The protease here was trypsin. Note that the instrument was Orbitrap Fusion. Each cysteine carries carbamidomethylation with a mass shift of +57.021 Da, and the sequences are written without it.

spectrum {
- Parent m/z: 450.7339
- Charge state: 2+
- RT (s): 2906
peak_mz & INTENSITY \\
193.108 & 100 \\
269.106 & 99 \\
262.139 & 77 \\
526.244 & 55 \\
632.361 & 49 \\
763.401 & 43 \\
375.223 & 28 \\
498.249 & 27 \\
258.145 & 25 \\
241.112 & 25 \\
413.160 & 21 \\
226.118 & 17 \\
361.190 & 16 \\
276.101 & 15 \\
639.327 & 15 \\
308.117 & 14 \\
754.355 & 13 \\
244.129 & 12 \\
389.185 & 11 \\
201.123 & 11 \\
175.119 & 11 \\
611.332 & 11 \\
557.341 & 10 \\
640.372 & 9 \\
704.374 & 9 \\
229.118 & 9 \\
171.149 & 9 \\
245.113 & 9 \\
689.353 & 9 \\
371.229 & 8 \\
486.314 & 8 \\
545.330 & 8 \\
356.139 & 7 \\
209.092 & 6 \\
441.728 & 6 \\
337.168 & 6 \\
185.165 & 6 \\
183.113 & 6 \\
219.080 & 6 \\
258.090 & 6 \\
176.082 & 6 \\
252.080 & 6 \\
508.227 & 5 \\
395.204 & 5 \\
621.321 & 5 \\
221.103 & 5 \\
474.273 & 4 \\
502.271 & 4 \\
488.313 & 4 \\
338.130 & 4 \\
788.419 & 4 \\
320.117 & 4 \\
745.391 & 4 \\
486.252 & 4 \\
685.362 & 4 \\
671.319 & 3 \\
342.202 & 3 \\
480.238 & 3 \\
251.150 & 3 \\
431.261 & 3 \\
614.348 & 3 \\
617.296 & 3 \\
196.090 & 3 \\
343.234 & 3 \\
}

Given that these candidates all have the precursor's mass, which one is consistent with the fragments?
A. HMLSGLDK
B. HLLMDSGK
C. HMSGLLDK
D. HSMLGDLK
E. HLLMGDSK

C, namely HMSGLLDK.

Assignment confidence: 99%
Peak identities:
- 201.123: int(LD-28)
- 219.080: int(MS)
- 229.118: int(LD)
- 241.112: a2
- 244.129: y2-18
- 245.113: y2-17
- 258.090: int(MSG-18)
- 258.145: int(SGL)
- 262.139: y2
- 269.106: b2
- 276.101: int(MSG)
- 338.130: b3-18
- 342.202: int(LLD)
- 356.139: b3
- 371.229: int(SGLL)
- 375.223: y3
- 389.185: int(MSGL)
- 413.160: b4
- 441.728: p-18^2+
- 488.313: y4
- 498.249: a5
- 526.244: b5
- 545.330: y5
- 611.332: a6
- 614.348: y6-18
- 621.321: b6-18
- 632.361: y6
- 639.327: b6
- 745.391: y7-18
- 754.355: b7
- 763.401: y7